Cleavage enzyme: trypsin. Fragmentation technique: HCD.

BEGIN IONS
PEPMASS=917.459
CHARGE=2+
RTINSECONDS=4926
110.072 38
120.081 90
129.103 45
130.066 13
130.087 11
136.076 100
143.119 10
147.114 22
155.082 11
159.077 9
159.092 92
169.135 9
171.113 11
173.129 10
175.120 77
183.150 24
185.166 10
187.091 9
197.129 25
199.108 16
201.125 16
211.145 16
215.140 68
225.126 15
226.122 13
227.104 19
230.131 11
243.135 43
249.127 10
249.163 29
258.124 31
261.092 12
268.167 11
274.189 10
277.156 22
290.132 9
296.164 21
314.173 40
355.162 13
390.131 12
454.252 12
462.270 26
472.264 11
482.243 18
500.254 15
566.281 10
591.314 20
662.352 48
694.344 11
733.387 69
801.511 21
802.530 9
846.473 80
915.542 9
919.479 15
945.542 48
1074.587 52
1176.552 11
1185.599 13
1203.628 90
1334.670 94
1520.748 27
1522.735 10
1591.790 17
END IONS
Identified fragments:
175.12: y1+
462.27: y4+
591.31: y5+
662.35: y6+
733.39: y7+
846.47: y8+
945.54: y9+
1074.59: y10+
1203.63: y11+
1334.67: y12+
1520.75: y13+
1591.79: y14+
243.14: b2+
314.17: b3+
500.25: b4+
225.13: b2-H2O+
296.16: b3-H2O+
482.24: b4-H2O+
215.14: a2+
173.13: int(SL-CO)
201.13: int(SL)
230.13: int(AW-CO)
258.12: int(AW)
261.09: int(ME)
159.09: imm(W)
Call: EIAWMEEVLAAESSLR [85%]; or EIAWMEEVIAAESSLR [15%]
These differ only by I and L, which have the same mass.
Modified residues: none; Share of listed intensity explained: 58%; Bonds covered: 12 of 15; Order not shown by the fragments: E1-I2, S13-L15